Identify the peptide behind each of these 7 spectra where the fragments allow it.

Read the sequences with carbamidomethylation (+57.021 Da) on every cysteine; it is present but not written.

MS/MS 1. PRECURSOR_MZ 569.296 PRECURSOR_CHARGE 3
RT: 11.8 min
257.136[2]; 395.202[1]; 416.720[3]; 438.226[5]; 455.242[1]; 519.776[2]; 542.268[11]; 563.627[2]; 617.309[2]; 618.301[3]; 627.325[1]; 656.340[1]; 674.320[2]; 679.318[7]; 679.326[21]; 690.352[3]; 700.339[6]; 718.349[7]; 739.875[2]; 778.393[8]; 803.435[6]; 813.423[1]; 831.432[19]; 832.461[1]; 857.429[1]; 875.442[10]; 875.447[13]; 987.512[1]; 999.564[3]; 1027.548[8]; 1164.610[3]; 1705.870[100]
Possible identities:
1. ARP[Oxidation]EFTLPVHFYGR	0.70
2. other	0.30
Precursor neutral mass: 1704.866 Da
Ion assignments:
m/z 395.202: y3
m/z 438.226: y7 2+
m/z 542.268: y4
m/z 563.627: precursor-NH3 3+
m/z 617.309: b5
m/z 656.340: b11 2+
m/z 679.326: y5
m/z 690.352: a6
m/z 700.339: b6-H2O
m/z 718.349: b6
m/z 739.875: y12 2+
m/z 778.393: y6
m/z 803.435: a7
m/z 813.423: b7-H2O
m/z 831.432: b7
m/z 875.447: y7
m/z 1027.548: b9
m/z 1164.610: b10
m/z 1705.870: precursor

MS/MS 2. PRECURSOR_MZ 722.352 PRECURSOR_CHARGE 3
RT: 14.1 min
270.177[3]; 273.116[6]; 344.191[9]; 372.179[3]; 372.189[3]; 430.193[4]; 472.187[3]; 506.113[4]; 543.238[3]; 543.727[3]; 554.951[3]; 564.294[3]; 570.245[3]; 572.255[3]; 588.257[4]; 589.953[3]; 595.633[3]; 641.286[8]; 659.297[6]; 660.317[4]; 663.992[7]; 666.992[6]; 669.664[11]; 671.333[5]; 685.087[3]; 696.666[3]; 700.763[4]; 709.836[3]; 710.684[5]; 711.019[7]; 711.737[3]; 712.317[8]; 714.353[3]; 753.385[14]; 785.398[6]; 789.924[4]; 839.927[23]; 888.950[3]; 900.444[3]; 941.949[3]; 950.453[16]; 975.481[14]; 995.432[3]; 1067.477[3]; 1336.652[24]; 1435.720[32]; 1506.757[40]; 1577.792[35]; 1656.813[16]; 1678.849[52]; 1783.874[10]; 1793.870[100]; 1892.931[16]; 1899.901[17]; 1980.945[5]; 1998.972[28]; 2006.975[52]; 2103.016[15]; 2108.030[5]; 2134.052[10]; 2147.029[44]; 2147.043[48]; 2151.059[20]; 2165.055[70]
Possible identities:
1. GTGGVDTAAVGSVFDVSNADRLG	0.90
Backbone bonds with an ion: 10 of 22 | Precursor neutral mass: 2164.034 Da | Termini: one end was not made by the enzyme | Order not shown by the fragments: G11-G23
Ion assignments:
m/z 273.116: b4
m/z 344.191: a5
m/z 372.189: b5
m/z 570.245: b7-H2O
m/z 588.257: b7
m/z 641.286: b8-H2O
m/z 659.297: b8
m/z 660.317: y13-NH3 2+
m/z 669.664: y21 3+
m/z 712.317: b9-H2O
m/z 714.353: y7-H2O
m/z 839.927: y17 2+
m/z 975.481: y20 2+
m/z 1336.652: y13
m/z 1435.720: y14
m/z 1506.757: y15
m/z 1577.792: y16
m/z 1678.849: y17
m/z 1793.870: y18
m/z 1892.931: y19
m/z 2006.975: y21
m/z 2108.030: y22
m/z 2165.055: precursor

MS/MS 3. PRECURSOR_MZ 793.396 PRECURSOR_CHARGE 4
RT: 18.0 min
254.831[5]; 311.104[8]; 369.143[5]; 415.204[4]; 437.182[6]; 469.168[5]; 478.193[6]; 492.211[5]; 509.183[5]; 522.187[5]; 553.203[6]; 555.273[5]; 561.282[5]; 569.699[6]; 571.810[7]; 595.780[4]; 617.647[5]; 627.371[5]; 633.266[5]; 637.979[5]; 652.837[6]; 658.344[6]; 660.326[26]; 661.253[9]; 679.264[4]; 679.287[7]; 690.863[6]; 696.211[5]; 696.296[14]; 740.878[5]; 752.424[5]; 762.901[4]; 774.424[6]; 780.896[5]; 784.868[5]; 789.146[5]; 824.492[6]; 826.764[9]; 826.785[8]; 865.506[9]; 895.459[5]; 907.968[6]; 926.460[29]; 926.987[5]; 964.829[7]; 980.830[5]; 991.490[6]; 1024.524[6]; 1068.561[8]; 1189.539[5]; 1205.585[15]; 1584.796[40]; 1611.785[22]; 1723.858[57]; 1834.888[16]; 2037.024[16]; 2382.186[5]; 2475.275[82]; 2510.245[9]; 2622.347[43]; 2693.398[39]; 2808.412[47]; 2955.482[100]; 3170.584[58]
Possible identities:
1. TNFDAFPDKVAIQLN[Deamidated]DTHPSLAIPELM[Oxidation]R	0.75
2. TNFDAFPDKVAIQLN[Deamidated]DTHPSLAIP[Oxidation]ELMR	0.05
3. other	0.20
The peaks do not settle the modification site.
Precursor neutral mass: 3169.555 Da
Ion assignments for the leading candidate:
m/z 469.168: internal-N[Deamidated]DTH
m/z 478.193: b4
m/z 571.810: y10 2+
m/z 660.326: b12 2+
m/z 679.264: b6-NH3
m/z 690.863: y12 2+
m/z 696.296: b6
m/z 774.424: y6
m/z 780.896: b14 2+
m/z 789.146: precursor-NH3 4+
m/z 926.460: y16 2+
m/z 1189.539: b11-NH3
m/z 1723.858: y15
m/z 1834.888: y16-NH3
m/z 2475.275: y22
m/z 2510.245: b23
m/z 2622.347: y23
m/z 2693.398: y24
m/z 2808.412: y25
m/z 2955.482: y26
m/z 3170.584: precursor

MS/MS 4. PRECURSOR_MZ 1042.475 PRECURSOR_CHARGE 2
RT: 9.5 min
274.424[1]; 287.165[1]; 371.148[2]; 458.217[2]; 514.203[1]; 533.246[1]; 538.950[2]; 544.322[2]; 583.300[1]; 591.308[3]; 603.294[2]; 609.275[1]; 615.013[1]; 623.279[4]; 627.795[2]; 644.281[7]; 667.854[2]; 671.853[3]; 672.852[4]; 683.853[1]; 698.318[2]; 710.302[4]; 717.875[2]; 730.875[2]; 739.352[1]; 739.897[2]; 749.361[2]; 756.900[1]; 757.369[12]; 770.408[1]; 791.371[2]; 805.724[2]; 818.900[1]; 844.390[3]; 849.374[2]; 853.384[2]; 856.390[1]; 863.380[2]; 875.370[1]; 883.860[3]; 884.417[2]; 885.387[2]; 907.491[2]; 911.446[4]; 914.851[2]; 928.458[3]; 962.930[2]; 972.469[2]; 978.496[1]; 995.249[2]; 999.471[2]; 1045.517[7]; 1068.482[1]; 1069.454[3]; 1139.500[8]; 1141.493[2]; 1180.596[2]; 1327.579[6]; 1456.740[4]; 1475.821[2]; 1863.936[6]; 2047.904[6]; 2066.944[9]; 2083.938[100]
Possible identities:
1. ADLSEQISTAGTEASGTGNM[Oxidation]K	0.85
2. other	0.15
Backbone bonds with an ion: 8 of 20 | Precursor neutral mass: 2082.935 Da | Termini: one end was not made by the enzyme | Order not shown by the fragments: A1-S4, E5-Q6, G11-A14, G16-K21
Ion assignments:
m/z 623.279: y6
m/z 644.281: b6
m/z 710.302: y7
m/z 739.352: b7-H2O
m/z 757.369: b7
m/z 844.390: b8
m/z 849.374: y17 2+
m/z 999.471: b10-NH3
m/z 1068.482: y11
m/z 1139.500: y12
m/z 1327.579: y14
m/z 2083.938: precursor

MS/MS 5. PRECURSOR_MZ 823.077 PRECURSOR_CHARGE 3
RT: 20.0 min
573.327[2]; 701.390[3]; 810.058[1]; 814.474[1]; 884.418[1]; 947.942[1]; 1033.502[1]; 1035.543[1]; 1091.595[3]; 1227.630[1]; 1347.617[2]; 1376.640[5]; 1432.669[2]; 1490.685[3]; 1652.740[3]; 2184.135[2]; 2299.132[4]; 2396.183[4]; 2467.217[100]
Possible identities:
1. APNDFN[Deamidated]LKDFNVGGYIQAVLDR	0.40
2. APNDFNLKDFN[Deamidated]VGGYIQAVLDR	0.40
3. APN[Deamidated]DFNLKDFNVGGYIQAVLDR	0.10
4. other	0.10
The peaks do not settle the modification site.
Precursor neutral mass: 2466.209 Da
Ion assignments for the leading candidate:
m/z 573.327: y5
m/z 701.390: y6
m/z 814.474: y7
m/z 884.418: b8-NH3
m/z 947.942: b17 2+
m/z 1035.543: y18 2+
m/z 1091.595: y10
m/z 1376.640: b12
m/z 1490.685: b14
m/z 2299.132: y20
m/z 2396.183: y21
m/z 2467.217: precursor

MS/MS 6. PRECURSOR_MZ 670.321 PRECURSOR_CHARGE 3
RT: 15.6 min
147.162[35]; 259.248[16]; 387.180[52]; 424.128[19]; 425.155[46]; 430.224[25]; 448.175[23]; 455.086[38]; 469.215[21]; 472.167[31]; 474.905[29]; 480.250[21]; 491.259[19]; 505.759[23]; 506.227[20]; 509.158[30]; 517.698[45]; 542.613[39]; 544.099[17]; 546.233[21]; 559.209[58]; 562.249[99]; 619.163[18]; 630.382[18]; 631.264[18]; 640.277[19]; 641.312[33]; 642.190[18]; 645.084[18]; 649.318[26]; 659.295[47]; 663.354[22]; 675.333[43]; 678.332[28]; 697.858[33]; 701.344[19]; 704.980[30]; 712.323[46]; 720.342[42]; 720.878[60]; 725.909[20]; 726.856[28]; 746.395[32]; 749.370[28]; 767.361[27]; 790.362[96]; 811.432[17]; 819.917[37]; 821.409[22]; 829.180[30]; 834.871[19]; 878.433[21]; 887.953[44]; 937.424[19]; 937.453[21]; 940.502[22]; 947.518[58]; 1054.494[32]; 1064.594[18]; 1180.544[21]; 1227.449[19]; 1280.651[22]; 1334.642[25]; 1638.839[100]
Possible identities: no confident match
Precursor neutral mass: 2007.941 Da

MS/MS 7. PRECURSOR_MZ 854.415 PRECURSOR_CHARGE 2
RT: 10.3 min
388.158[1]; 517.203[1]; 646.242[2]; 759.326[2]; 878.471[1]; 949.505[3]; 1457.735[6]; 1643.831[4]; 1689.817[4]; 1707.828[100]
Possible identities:
1. FSH[Oxidation]EEIAM[Oxidation]ATVTALR	0.25
2. other	0.75
Precursor neutral mass: 1706.815 Da
Ion assignments:
m/z 388.158: b3
m/z 517.203: b4
m/z 646.242: b5
m/z 759.326: b6
m/z 878.471: y8
m/z 949.505: y9
m/z 1707.828: precursor

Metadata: In terms of species, the sample is from Homo sapiens. The digest was prepared with trypsin. Fragmentation by CID; spectra measured on timsTOF Pro.